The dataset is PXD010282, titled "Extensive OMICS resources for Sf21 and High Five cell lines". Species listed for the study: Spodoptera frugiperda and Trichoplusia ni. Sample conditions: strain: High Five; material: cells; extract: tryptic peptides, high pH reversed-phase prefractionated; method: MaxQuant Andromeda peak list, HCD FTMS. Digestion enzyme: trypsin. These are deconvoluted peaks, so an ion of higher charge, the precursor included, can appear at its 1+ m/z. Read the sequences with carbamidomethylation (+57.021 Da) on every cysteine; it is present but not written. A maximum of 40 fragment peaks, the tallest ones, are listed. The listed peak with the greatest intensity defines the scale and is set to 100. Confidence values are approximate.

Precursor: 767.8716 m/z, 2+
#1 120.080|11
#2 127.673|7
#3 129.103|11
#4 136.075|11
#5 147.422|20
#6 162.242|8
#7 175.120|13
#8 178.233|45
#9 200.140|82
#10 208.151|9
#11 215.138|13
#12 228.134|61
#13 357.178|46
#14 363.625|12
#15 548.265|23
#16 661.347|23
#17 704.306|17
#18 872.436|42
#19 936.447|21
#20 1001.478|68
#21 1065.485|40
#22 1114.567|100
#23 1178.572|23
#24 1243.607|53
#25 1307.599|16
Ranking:
  NLELEQM(ox)LNQMR (prob. 99%)
Mods: oxidation on M7 | Share of listed intensity explained: 65% | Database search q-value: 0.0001 | Protein match: Rab GTPase-binding effector protein 1 isoform X1 (LOC113502180, A0A7E5WFD3) | Location: 114-125 | Organism: Trichoplusia ni
Assignments:
175.120  y1
200.140  a2
228.134  b2
357.178  b3
548.265  y4
661.347  y5
936.447  y7
1065.485  y8
1114.567  y9-CH4SO
1178.572  y9
1243.607  y10-CH4SO
1307.599  y10